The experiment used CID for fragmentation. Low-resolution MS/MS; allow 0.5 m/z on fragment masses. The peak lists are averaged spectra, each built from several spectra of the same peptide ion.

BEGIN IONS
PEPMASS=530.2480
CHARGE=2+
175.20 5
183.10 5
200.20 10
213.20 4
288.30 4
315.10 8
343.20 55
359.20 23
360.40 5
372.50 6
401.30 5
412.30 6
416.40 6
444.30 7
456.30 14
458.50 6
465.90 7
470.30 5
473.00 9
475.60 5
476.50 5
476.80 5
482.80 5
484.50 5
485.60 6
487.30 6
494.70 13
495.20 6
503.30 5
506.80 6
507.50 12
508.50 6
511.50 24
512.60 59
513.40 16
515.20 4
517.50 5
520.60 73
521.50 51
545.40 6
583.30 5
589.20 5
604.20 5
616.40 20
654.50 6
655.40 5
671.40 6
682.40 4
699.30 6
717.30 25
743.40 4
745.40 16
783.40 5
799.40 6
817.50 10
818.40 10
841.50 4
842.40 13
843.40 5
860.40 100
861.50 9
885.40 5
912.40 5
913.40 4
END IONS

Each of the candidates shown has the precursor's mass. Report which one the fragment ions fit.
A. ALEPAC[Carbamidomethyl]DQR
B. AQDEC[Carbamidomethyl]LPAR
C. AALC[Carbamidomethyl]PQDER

AQDEC[Carbamidomethyl]LPAR (B). Tally of matched b and y ions: 3 for A, 13 for B and 5 for C.

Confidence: 99%
Ions assigned:
y1 175.20
b2-NH3 183.10
b2 200.20
b3 315.10
y3 343.20
b4 444.30
y4 456.30
y8++ 494.70
b5 604.20
y5 616.40
b6-H2O 699.30
b6 717.30
y6 745.40
y7-H2O 842.40
y7 860.40
y7 M+1 861.50
b8 885.40